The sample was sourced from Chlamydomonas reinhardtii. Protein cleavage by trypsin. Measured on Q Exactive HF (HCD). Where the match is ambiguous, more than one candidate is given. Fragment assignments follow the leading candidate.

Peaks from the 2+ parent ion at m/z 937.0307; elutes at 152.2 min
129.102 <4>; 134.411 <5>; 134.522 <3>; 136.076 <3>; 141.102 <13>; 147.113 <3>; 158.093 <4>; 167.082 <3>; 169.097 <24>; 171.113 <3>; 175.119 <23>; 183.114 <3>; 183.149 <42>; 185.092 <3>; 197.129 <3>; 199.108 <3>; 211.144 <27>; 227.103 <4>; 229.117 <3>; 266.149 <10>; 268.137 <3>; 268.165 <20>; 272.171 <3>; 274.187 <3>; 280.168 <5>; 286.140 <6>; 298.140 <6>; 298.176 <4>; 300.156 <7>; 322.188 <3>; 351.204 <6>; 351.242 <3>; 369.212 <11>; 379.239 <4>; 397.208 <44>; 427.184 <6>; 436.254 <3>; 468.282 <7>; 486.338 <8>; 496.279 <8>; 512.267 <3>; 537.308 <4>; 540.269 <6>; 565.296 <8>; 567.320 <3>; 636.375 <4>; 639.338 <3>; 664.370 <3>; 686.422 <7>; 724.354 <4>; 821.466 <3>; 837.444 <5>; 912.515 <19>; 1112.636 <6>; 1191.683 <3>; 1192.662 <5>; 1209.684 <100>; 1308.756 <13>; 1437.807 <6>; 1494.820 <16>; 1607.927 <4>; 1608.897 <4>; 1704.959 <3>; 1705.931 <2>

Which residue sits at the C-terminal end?
Residue: arginine (R).

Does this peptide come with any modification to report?
None.

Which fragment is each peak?
175.12 (y1); 274.19 (y2); 486.34 (y4); 686.42 (y6); 912.52 (y8); 1112.64 (y10); 1209.68 (y11); 1308.76 (y12); 1437.81 (y13); 1494.82 (y14); 1607.93 (y15); 1704.96 (y16); 169.10 (b2); 266.15 (b3); 379.24 (b4); 436.25 (b5); 565.30 (b6); 664.37 (b7); 158.09 (y1-NH3); 1191.68 (y11-H2O); 1192.66 (y11-NH3); 141.10 (a2); 351.24 (a4); 537.31 (a6); 636.38 (a7); 167.08 (int(PS-H2O)); 171.11 (int(LG)); 183.15 (int(PL-CO)); 185.09 (int(PS)); 197.13 (int(VP)); 199.11 (int(PE-CO)); 211.14 (int(PL)); 227.10 (int(PE)); 229.12 (int(EV)); 268.17 (int(PLG)); 280.17 (int(PSL-H2O)); 286.14 (int(GEV)); 298.14 (int(PEA)); 298.18 (int(PSL)); 300.16 (int(LGE)); 397.21 (int(PLGE)); 427.18 (int(PEAE)); 496.28 (int(PLGEV)); 540.27 (int(PEAEI)); 639.34 (int(PEAEIV))

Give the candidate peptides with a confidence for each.
1. PAPLGEVPSLPEAEIVVR, probability 99%

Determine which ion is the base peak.
For m/z 1209.684, the assignment is y11: the last 11 residues (PSLPEAEIVVR), charge 1+.

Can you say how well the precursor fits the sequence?
The m/z should be 937.0251 in theory, so the error is +6.0 ppm.

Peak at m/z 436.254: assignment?
m/z: 436.254 | Ion: b5 | Description: the first 5 residues (PAPLG), charge 1+